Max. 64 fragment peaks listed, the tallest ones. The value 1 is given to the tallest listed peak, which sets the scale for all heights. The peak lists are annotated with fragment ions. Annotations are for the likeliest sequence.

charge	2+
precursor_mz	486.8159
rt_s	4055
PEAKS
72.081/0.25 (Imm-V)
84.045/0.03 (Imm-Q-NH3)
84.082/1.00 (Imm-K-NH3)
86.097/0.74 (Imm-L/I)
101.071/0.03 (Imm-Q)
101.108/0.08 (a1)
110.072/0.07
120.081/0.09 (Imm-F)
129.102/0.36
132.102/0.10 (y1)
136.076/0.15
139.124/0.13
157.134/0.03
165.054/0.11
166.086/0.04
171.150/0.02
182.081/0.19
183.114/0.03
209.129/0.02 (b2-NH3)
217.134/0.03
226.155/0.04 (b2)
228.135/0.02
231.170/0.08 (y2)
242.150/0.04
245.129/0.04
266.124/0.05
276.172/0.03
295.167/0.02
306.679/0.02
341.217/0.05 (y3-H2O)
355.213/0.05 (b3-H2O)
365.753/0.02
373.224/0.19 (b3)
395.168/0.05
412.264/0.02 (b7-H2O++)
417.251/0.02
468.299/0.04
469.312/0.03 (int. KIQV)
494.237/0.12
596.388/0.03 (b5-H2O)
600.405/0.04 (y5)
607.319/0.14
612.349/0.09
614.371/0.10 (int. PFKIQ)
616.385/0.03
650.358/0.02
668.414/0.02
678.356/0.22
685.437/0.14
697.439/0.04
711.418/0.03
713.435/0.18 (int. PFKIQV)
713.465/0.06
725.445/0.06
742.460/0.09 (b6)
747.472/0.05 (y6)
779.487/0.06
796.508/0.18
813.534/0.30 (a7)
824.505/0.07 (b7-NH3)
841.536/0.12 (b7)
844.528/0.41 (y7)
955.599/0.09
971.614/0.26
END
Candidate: KPFKIQVL
Estimated confidence: 0.99
Modified residues: none
Chemical formula: C48H81N11O10
Calculated mass: 971.6168 Da
Precursor error: +0.5 ppm
Intensity explained: 58%
Bonds covered: 5 of 7
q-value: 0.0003
From protein: Galectin-3 (LGALS3, P17931)
Residues the ladder does not order: K4-Q6

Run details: Species: Homo sapiens. Conditions of this sample: extract: MHC class I immunoprecipitated peptides. No protease digestion was performed before the peptides were measured. Instrument: orbitrap.